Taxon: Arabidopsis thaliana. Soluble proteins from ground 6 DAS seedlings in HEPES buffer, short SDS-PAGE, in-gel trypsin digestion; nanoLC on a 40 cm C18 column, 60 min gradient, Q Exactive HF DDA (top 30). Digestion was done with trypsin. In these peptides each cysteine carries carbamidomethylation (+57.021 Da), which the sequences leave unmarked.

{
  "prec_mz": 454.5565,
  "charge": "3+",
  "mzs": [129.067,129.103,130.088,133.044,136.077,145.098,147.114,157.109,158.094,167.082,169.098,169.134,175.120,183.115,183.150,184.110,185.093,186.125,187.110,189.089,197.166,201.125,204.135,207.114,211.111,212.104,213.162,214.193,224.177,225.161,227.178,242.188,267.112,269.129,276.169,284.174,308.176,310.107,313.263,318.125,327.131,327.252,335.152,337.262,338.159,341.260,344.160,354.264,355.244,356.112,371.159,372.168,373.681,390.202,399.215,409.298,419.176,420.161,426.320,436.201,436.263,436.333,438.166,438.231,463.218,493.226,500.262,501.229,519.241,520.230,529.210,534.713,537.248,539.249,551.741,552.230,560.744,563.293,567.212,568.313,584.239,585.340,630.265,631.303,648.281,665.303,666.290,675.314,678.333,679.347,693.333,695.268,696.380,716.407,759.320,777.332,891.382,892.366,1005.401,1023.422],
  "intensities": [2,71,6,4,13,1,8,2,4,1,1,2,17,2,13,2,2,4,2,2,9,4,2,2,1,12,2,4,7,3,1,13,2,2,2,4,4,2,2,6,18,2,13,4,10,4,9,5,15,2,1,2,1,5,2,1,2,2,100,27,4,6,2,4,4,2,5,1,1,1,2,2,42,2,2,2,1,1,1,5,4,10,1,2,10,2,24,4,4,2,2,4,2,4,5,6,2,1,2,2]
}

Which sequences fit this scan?
#1 KLPNDQETTCR, 99%

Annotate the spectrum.
y4 = 537.248; y3 = 436.201; y5 = 666.290; internal PND = 327.131; y1 = 175.120; b2 = 242.188; y2 = 335.152; y5-H2O = 648.281; b2-H2O = 224.177; y2-NH3 = 318.125; y6-NH3 = 777.332; b5 = 568.313; y1-NH3 = 158.094; internal PNDQE = 584.239; imm C(cam) = 133.044; a2 = 214.193; b4-NH3 = 436.263; b2-NH3 = 225.161; y9-H2O++ = 551.741; y3-NH3 = 419.176; y4++ = 269.129; y9-NH3++ = 552.230; y1-H2O = 157.109; y8 = 1023.422; b6-NH3 = 679.347; y9++ = 560.744; y4-H2O = 519.241

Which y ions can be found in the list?
y1, y2, y3, y4, y5, y8 and y9.

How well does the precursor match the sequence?
Calc. m/z 454.5541, error +5.2 ppm.

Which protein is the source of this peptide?
(thale cress) hypothetical protein (AT9943_LOCUS18608, A0A7G2FD53), residues 736 to 746; it is shared, with other genes numbering 5.

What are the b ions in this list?
b2 and b5.